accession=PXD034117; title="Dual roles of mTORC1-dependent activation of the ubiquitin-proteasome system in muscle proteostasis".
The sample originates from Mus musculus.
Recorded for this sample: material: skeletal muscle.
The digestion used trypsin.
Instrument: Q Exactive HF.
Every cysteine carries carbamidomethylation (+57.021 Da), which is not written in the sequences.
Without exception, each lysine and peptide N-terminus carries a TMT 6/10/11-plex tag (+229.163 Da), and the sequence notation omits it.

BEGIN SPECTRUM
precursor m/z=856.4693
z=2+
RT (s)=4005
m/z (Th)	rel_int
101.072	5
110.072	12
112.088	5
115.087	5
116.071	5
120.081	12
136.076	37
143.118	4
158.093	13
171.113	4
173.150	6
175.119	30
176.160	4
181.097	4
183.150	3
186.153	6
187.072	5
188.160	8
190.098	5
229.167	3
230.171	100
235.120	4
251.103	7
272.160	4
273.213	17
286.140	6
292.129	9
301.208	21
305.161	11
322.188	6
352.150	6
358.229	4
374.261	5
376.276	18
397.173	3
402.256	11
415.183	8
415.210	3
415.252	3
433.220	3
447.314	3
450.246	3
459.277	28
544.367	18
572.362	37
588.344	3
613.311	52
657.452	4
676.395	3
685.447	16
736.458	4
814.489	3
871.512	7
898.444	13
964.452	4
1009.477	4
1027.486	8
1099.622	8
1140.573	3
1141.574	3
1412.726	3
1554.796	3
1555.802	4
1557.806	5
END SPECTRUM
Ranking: {"ATGLIEGLDYQFR": "99%"}
Molecular formula: C75[13C]4H123N18[15N]O23; Monoisotopic mass: 1710.9144 Da; Precursor mass error: +5.6 ppm; Bonds covered: 11 of 12; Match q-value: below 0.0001; Protein's organism: Mus musculus; Precursor neutral mass: 1710.924 Da; Residues whose order the peaks leave open: L8-D9
Fragment ions: 230.171 (cleaved tag); 613.311 (y4+); 572.362 (b4+); 136.076 (imm. Y); 175.119 (y1+); 459.277 (b3+); 301.208 (b1+); 544.367 (a4+); 273.213 (a1+); 685.447 (b5+); 158.093 (y1-NH3+); 898.444 (y7+); 120.081 (imm. F); 305.161 (y2-NH3+); 402.256 (b2+); 292.129 (int YQ); 1099.622 (b9+); 415.183 (int EGLD); 1027.486 (y8+); 871.512 (b7+); 322.188 (y2+); 286.140 (int GLD); 187.072 (int EG); 101.072 (imm. Q); 374.261 (a2+); 112.088 (imm. R-NH3); 1009.477 (y8-H2O+); 657.452 (a5+); 171.113 (int GL); 143.118 (int GL-CO); 272.160 (int TGL); 433.220 (y3-NH3+); 814.489 (b6+); 450.246 (y3+); 1141.574 (y9+ isotope); 1140.573 (y9+)